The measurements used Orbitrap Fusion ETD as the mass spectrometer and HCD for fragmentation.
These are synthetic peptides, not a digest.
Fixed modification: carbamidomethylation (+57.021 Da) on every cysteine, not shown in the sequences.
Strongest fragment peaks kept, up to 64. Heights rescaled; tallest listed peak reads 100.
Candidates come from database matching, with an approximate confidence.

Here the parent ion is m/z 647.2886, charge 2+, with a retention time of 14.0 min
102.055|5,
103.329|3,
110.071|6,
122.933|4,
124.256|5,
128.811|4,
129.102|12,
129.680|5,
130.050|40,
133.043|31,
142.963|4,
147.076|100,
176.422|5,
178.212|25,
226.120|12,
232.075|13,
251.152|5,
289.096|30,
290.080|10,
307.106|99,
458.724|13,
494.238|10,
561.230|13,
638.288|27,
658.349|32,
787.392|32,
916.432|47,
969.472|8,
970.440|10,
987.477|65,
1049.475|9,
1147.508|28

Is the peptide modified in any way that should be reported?
No, none.

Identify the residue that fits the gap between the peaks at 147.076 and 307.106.
The step is 160.030; cysteine (C) with carbamidomethylation has residue mass 160.031 and matches it.

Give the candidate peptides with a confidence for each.
KQNSSIEEACQ (confidence 99%)

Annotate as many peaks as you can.
147.08 -> y1; 307.11 -> y2; 987.48 -> b9; 916.43 -> b8; 130.05 -> y1-NH3; 658.35 -> b6; 787.39 -> b7; 133.04 -> Imm-C(cam); 289.10 -> y2-H2O; 1147.51 -> b10; 638.29 -> p-H2O++; 458.72 -> b8++; 232.08 -> int(AC); 290.08 -> y2-NH3; 970.44 -> b9-NH3; 494.24 -> b9++; 102.06 -> Imm-E